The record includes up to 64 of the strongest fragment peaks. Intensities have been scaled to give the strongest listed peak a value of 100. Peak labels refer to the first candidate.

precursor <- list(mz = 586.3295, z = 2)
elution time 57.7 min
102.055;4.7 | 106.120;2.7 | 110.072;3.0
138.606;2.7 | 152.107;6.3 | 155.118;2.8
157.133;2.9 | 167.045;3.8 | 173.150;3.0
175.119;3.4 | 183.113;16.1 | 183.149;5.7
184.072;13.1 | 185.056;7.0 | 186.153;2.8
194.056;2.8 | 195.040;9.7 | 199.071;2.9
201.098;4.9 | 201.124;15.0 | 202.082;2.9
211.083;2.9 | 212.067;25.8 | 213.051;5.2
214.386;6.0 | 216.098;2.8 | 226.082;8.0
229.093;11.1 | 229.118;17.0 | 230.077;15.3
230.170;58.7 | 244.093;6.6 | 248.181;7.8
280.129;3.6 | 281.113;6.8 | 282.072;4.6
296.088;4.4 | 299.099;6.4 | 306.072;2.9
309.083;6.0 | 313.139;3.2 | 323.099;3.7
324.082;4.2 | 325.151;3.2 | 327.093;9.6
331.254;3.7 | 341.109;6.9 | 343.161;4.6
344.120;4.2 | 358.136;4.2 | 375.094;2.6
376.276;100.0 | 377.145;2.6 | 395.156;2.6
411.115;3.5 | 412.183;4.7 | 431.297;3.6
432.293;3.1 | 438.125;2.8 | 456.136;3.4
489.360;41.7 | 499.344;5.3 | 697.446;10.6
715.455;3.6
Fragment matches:
  376.276 y(1)
  230.170 intact tag
  489.360 y(2)
  229.118 b(2)
  201.124 a(2)
  697.446 y(4)-H2O
  102.055 Imm-E
  343.161 b(3)
  344.120 int DNN
  358.136 int NNE
  715.455 y(4)
  325.151 b(3)-H2O
Peptide call: LDNNEPLK[TMT6plex]
P(correct): 98%
Next best: nothing close
Modified residues: a TMT 6/10/11-plex tag on K8
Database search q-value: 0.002
Observed mass: 1170.644 Da
Order not shown by the fragments: L1-D2, E5-P6

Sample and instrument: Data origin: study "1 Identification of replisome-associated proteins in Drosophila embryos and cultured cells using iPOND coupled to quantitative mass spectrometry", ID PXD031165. Sample from Drosophila melanogaster. Conditions of this sample: material: whole embryos; time: 3-5 h after egg laying (post-MZT); extract: iPOND streptavidin pull-down of EdU-labelled nascent chromatin; multiplexed conditions: EdU pulse and thymidine chase replicates. enzyme=trypsin. Fragment ions were generated by HCD.